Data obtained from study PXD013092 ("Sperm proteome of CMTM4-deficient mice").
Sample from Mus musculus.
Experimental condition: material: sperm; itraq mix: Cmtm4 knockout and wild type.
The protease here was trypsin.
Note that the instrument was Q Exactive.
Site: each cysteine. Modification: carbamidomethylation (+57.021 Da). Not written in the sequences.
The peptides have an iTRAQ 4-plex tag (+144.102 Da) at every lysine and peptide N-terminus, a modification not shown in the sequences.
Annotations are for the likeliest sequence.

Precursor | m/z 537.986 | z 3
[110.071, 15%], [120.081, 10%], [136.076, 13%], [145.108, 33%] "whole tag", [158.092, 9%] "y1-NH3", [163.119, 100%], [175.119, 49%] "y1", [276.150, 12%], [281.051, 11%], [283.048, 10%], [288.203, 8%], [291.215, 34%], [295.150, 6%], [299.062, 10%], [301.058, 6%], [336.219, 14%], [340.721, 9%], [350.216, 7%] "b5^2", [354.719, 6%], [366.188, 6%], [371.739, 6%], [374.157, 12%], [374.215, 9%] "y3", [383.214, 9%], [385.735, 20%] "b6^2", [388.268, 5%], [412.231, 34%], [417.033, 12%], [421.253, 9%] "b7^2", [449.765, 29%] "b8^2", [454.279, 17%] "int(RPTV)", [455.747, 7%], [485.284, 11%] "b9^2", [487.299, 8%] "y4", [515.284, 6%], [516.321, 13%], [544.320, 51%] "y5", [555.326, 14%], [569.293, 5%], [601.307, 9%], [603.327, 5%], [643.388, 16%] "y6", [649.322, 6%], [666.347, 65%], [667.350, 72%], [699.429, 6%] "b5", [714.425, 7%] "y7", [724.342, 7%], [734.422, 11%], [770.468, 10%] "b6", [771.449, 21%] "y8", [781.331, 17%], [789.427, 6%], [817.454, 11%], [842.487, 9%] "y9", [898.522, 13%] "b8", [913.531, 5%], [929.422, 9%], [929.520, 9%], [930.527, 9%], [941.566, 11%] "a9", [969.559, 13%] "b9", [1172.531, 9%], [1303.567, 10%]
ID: TRPTVAAGAVGLAQR - 99%
Mods: only the fixed ones
Chemical formula: C66[13C]3H122N23[15N]O20
Matched intensity: 35%
Cleavages seen: 9 of 14
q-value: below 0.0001
Protein match: Medium-chain specific acyl-CoA dehydrogenase, mitochondrial (Acadm, P45952)